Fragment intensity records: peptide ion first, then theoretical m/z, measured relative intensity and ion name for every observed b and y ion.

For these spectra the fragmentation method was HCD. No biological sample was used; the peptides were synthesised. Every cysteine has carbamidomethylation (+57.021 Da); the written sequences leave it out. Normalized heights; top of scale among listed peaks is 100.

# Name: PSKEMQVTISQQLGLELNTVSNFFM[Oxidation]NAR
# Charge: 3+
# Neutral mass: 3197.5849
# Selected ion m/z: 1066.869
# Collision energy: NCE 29
175.119  26 = y1
313.187  10 = b3
442.230  8 = b4
507.234  13 = y4
551.284  10 = b10²⁺
573.270  9 = b5
615.313  10 = b11²⁺
654.303  18 = y5
679.343  15 = b12²⁺
701.329  22 = b6
735.885  8 = b13²⁺
764.395  14 = b14²⁺
800.397  63 = b7
801.371  41 = y6
885.459  19 = b16²⁺
901.445  21 = b8
915.414  13 = y7
942.001  12 = b17²⁺
1002.446  100 = y8
1014.529  37 = b9
1049.523  27 = y18²⁺
1101.515  52 = y9
1202.562  36 = y10
1229.620  20 = b11
1316.605  46 = y11
1429.689  25 = y12
1558.732  24 = y13

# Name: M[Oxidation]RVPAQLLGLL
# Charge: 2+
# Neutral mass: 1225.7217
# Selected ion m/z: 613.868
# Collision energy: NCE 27
132.102  5 = y1
245.186  15 = y2
302.207  7 = y3
304.144  2 = b2
350.184  17 = b6²⁺
403.212  7 = b3
406.726  61 = b7²⁺
415.292  6 = y4
463.268  27 = b8²⁺
491.779  100 = b9²⁺
528.376  2 = y5
548.321  13 = b10²⁺
571.302  4 = b5
699.361  30 = b6
812.445  40 = b7
824.524  3 = y8
923.592  1 = y9
925.529  33 = b8
982.550  79 = b9
1095.634  7 = b10

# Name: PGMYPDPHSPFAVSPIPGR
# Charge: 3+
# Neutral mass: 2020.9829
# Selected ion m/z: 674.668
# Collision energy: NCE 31
155.081  58 = b2
175.119  10 = y1
270.169  6 = y5²⁺
286.122  81 = b3
313.685  3 = y6²⁺
329.193  39 = y3
442.277  5 = y4
448.192  13 = b8²⁺
449.185  49 = b4
491.708  11 = b9²⁺
520.798  10 = y10²⁺
539.330  69 = y5
546.238  3 = b5
564.314  4 = y11²⁺
613.769  6 = b11²⁺
626.362  80 = y6
632.844  13 = y12²⁺
649.287  13 = b12²⁺
661.265  83 = b6
681.370  84 = y13²⁺
698.821  1 = b13²⁺
725.430  37 = y7
742.337  3 = b14²⁺
758.318  4 = b7
787.410  25 = y15²⁺
790.864  1 = b15²⁺
796.468  30 = y8
868.941  15 = y16²⁺
895.377  6 = b8
934.462  2 = y17²⁺
943.536  11 = y9
962.972  12 = y18²⁺
982.409  11 = b9
1040.589  100 = y10
1127.621  58 = y11
1226.530  1 = b11
1264.680  2 = y12
1297.567  5 = b12
1361.732  4 = y13

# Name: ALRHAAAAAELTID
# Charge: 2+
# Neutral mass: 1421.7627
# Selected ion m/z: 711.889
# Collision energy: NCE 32
134.045  16 = y1
247.129  10 = y2
346.204  11 = b7²⁺
381.722  33 = b8²⁺
417.241  38 = b9²⁺
481.762  100 = b10²⁺
538.304  23 = b11²⁺
588.828  18 = b12²⁺
691.400  12 = b7
762.437  13 = b8
833.474  17 = b9
962.517  35 = b10
1075.601  19 = b11

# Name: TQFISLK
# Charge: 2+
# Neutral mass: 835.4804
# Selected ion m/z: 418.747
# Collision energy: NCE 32
147.113  46 = y1
230.114  60 = b2
230.660  1 = y4²⁺
260.197  31 = y2
347.229  100 = y3
368.224  1 = y6²⁺
377.182  8 = b3
460.313  31 = y4
607.381  94 = y5
735.440  8 = y6